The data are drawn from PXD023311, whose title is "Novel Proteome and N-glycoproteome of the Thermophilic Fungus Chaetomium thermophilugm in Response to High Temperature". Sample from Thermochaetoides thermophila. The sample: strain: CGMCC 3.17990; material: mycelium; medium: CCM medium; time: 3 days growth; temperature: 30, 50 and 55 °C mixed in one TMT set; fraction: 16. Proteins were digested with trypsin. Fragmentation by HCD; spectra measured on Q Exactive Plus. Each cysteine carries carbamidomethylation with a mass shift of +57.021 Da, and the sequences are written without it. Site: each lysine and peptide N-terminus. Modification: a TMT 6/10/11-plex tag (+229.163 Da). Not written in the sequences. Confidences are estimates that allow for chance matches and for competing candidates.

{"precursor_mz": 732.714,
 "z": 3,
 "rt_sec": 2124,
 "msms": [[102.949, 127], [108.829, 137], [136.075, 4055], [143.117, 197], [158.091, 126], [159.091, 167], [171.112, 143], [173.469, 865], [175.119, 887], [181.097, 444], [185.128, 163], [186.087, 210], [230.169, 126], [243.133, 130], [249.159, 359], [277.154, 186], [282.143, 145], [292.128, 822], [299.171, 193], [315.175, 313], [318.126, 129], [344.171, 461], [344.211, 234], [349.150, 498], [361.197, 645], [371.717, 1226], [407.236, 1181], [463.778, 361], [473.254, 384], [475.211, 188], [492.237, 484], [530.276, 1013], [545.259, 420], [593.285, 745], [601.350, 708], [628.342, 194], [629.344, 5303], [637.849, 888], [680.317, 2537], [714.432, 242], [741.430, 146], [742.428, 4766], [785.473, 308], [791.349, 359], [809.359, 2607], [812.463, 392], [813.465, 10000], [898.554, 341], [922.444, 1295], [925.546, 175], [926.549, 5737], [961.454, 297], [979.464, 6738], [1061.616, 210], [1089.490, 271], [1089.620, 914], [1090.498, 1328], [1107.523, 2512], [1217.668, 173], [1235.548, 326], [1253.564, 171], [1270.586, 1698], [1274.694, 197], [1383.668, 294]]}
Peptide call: NEGVLALYQGLESTMWR (confidence 99%)
Chemical formula: C95[13C]4H155N24[15N]O29S
Monoisotopic mass: 2195.1248 Da
Matched intensity: 90%
Cleavages seen: 16 of 16
Precursor neutral mass: 2195.120 Da
Order not shown by the fragments: none
Fragment matches: 136.075 Y immonium | 143.117 int. GL-CO | 158.091 y1-NH3 | 159.091 W immonium | 171.112 int. GL | 175.119 y1 | 185.128 int. LA | 186.087 int. QG | 230.169 whole tag | 243.133 int. LE | 249.159 int. LY-CO | 277.154 int. LY | 292.128 int. YQ | 299.171 int. QGL | 318.126 int. MW | 344.171 y2-NH3 | 344.211 b1 | 349.150 int. YQG | 361.197 y2 | 473.254 b2 | 475.211 y3-NH3 | 492.237 y3 | 530.276 b3 | 545.259 y9-H2O(2+) | 593.285 y4 | 601.350 a4 | 629.344 b4 | 680.317 y5 | 714.432 a5 | 742.428 b5 | 785.473 a6 | 791.349 y6-H2O | 809.359 y6 | 813.465 b6 | 898.554 a7 | 922.444 y7 | 926.549 b7 | 961.454 y8-H2O | 979.464 y8 | 1061.616 a8 | 1089.620 b8 | 1090.498 y9-NH3 | 1107.523 y9 | 1217.668 b9 | 1253.564 y10-NH3 | 1270.586 y10 | 1274.694 b10 | 1383.668 y11